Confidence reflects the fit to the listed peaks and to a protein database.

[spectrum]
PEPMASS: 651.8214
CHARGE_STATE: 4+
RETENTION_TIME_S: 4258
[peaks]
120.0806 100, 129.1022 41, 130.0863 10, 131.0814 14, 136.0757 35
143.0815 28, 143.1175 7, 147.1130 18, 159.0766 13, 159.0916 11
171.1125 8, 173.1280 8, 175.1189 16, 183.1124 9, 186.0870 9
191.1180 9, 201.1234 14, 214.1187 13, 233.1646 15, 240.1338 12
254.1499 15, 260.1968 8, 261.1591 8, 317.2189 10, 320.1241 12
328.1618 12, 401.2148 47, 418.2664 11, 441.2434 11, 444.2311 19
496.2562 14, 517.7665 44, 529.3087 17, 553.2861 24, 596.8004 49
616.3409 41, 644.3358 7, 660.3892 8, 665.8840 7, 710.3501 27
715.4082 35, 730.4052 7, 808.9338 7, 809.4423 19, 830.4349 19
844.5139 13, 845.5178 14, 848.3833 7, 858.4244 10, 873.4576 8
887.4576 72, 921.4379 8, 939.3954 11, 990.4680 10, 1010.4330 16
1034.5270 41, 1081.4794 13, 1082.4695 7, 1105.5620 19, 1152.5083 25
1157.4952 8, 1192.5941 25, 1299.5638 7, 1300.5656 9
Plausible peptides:
1) (carb)-VANILHDDC(cam)AFLSAFGDVSKPER (prob. 99%)
PTMs: carbamylation on the N-terminus and carbamidomethylation on C9 | Chemical formula: C113H174N32O37S | Calculated mass: 2603.2438 Da | From protein: Endoplasmic reticulum resident protein 44 (ERP44, Q9BS26) | Organism: Homo sapiens | Residues whose order the peaks leave open: L5-D8, F11-L12, P21-E22
Peak annotations: 120.0806 -> imm. F, 887.4576 -> y8, 596.8004 -> y11^2+, 401.2148 -> y3, 517.7665 -> y9^2+, 1034.5270 -> y9, 616.3409 -> y5, 715.4082 -> y6, 143.0815 -> b1, 1192.5941 -> y11, 1152.5083 -> b10, 553.2861 -> y10^2+, 1105.5620 -> y10, 830.4349 -> y7, 444.2311 -> y8^2+, 529.3087 -> y4, 175.1189 -> y1, 233.1646 -> int FL-CO, 131.0814 -> int SA-CO, 201.1234 -> int LS, 159.0766 -> int SA, 1081.4794 -> b9, 214.1187 -> b2, 320.1241 -> int FGD, 328.1618 -> b3, 441.2434 -> b4, 183.1124 -> int LS-H2O, 186.0870 -> int AN, 921.4379 -> b8, 261.1591 -> int FL, 173.1280 -> int LS-CO, 644.3358 -> y12-H2O^2+

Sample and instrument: The sample was sourced from Homo sapiens. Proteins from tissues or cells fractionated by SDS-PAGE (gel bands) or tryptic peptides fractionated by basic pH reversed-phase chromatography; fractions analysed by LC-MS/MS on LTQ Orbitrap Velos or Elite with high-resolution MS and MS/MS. Recorded for this sample: clinical group: histologically normal; time: fetal; material: testis; extract: basic reversed-phase peptide fractionation; method: basic reversed-phase fractionation, LTQ Orbitrap Elite; fraction: 22. Enzymatic digestion was performed using trypsin. The peptide ions were fragmented by HCD.